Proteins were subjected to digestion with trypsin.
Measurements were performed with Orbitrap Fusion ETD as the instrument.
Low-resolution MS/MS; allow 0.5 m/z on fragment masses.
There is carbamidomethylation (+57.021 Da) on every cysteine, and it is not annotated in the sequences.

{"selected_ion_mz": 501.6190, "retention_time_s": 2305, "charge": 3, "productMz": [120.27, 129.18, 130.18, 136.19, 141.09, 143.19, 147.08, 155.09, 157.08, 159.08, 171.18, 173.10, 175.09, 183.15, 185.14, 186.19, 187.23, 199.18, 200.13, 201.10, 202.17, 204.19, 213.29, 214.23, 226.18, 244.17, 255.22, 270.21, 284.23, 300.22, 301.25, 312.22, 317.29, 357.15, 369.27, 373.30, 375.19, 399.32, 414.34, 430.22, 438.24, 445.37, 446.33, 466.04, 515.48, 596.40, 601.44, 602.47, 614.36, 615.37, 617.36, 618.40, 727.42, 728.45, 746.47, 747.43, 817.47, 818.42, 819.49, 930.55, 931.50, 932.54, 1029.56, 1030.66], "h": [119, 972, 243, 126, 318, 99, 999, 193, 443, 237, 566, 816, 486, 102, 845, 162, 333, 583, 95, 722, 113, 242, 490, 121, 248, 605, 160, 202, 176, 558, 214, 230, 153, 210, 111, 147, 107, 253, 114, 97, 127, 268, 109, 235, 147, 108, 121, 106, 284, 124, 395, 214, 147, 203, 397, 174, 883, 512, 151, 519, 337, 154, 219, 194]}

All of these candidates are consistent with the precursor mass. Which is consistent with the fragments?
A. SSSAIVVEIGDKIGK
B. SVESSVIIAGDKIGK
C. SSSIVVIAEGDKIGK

C - SSSIVVIAEGDKIGK. Match counts for b and y ions: 9 for A, 7 for B and 15 for C.

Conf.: high
Fragment annotation:
m/z 129.18: y1-H2O
m/z 147.08: y1 or a2
m/z 157.08: b2-H2O
m/z 175.09: b2
m/z 204.19: y2
m/z 300.22: y3-NH3
m/z 317.29: y3
m/z 357.15: b4-H2O
m/z 375.19: b4
m/z 445.37: y4
m/z 466.04: y9²⁺
m/z 515.48: y10²⁺
m/z 617.36: y6
m/z 618.40: y6+i
m/z 728.45: y7-H2O
m/z 746.47: y7
m/z 747.43: y7+i
m/z 817.47: y8
m/z 818.42: y8+i
m/z 930.55: y9
m/z 931.50: y9+i
m/z 1029.56: y10